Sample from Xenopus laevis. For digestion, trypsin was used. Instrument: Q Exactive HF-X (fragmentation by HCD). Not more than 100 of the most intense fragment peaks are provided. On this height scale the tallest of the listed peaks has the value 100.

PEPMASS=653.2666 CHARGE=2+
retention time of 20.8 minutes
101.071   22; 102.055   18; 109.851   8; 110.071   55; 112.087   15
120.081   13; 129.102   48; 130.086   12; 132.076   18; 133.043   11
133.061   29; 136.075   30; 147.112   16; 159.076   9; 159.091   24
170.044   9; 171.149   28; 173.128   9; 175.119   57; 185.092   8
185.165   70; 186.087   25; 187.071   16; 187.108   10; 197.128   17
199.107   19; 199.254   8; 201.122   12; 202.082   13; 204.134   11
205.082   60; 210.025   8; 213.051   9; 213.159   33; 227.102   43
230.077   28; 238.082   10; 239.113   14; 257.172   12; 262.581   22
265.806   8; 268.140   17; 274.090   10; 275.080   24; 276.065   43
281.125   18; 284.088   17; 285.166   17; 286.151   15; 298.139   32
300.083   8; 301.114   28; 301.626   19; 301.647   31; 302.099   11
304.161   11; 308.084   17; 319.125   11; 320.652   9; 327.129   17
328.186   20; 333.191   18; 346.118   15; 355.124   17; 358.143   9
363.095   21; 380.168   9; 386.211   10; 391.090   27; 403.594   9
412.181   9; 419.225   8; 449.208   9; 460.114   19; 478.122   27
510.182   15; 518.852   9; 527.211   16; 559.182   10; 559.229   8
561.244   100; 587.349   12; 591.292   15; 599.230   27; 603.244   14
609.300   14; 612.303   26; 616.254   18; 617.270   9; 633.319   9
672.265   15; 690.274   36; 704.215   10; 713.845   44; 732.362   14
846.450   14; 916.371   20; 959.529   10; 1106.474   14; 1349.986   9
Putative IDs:
1) IVDC[Carbamidomethyl]DSPEANDA: firm
Formula: C51H80N14O24S
Monoisotopic mass: 1304.5191 Da
Error: -0.3 ppm
Intensity explained: 21%
Neutral mass: 1304.519 Da
Peptide ends: one end was not made by the enzyme
Explained peaks: imm. E = 102.055, imm. C(cam) = 133.043, a2 = 185.165, y2-H2O = 187.071, y2 = 205.082, b2 = 213.159, y3-H2O = 301.114, y3-NH3 = 302.099, y3 = 319.125, b3 = 328.186, y6-NH3 = 599.230, b5 = 603.244, y6 = 616.254, b6-H2O = 672.265, b6 = 690.274, b8 = 916.371